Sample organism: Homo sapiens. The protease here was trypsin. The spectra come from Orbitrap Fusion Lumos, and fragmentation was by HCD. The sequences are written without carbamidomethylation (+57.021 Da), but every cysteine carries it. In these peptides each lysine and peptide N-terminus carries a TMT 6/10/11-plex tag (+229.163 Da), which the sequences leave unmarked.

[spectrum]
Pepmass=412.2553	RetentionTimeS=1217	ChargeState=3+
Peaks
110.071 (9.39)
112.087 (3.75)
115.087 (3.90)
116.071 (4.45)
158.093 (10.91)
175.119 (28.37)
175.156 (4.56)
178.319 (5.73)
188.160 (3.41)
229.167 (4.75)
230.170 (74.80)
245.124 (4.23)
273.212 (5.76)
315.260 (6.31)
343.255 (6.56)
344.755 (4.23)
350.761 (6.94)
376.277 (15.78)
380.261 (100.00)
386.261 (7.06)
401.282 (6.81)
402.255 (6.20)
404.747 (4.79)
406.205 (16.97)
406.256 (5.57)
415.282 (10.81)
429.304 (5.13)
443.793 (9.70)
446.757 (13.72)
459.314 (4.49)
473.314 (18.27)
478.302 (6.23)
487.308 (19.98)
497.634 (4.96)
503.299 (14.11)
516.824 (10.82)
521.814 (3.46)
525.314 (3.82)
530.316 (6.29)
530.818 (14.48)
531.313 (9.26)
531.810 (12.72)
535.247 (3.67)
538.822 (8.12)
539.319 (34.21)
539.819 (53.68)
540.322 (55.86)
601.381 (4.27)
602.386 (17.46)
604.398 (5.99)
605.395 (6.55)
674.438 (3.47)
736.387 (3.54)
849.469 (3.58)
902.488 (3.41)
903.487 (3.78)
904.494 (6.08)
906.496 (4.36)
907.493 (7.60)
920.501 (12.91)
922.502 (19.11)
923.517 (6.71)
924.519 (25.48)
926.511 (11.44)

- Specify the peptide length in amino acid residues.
  Peptide length = 7 residues.

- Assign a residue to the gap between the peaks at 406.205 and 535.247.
  The observed gap, 129.042, agrees with the residue mass of glutamate (E), 129.043.

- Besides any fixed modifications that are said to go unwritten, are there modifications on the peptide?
  No modification to report.

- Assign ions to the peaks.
  * 175.12 = y1
* 406.21 = y4
* 535.25 = y5
* 446.76 = y6²⁺
* 343.26 = b1
* 350.76 = b2²⁺
* 415.28 = b3²⁺
* 443.79 = b4²⁺
* 487.31 = b5²⁺
* 158.09 = y1-NH3
* 245.12 = y2-NH3
* 478.30 = b5-H2O²⁺
* 315.26 = a1
* 406.26 = prec-H2O³⁺
* 112.09 = R-NH3 immonium
* 230.17 = whole tag

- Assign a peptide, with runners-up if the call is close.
  1. IKEGSSR | fairly high
2. LKEGSSR | very low
The sequence fits with Ile and with Leu.